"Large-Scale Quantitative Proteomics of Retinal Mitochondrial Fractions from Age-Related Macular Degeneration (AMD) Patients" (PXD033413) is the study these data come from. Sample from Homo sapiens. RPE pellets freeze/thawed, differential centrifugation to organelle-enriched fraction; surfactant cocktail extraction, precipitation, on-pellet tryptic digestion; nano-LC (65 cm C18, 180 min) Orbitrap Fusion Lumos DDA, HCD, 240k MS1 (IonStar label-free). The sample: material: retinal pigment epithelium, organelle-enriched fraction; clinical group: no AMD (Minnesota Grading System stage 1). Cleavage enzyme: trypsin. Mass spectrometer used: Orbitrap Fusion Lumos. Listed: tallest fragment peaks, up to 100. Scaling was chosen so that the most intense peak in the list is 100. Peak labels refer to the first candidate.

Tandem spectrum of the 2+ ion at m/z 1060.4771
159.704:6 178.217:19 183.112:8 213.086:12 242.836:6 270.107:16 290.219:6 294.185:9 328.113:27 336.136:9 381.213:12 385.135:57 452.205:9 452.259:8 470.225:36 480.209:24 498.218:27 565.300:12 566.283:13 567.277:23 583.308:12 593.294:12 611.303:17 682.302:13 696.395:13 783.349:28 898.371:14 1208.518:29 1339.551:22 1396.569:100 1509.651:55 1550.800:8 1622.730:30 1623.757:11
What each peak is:
y(2) +FK	294.19
y(3) +S	381.21
y(5) +DA	567.28
y(6) +D	682.30
y(7) +T	783.35
y(8) +D	898.37
y(10) +FY	1208.52
y(11) +M	1339.55
y(12) +G	1396.57
y(13) +L	1509.65
y(14) +L	1622.73
b(3) +GPD	270.11
b(4) +D	385.14
b(5) +I	498.22
b(6) +L	611.30
b(5)-18	480.21
b(6)-18	593.29
a(5)	470.23
a(6)	583.31
PD internal	213.09
PDD internal	328.11
GMF internal	336.14
Possible identities:
* GPDDILLGMFYDTDDASFK (prob. 99%)
Chemical formula: C95H138N20O33S; Theoretical neutral mass: 2118.9456 Da; Precursor mass error: -2.8 ppm; Cleavages seen: 13 of 18; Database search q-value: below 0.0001; Stretches of unproven order: G1-D3, F10-Y11, D15-A16, F18-K19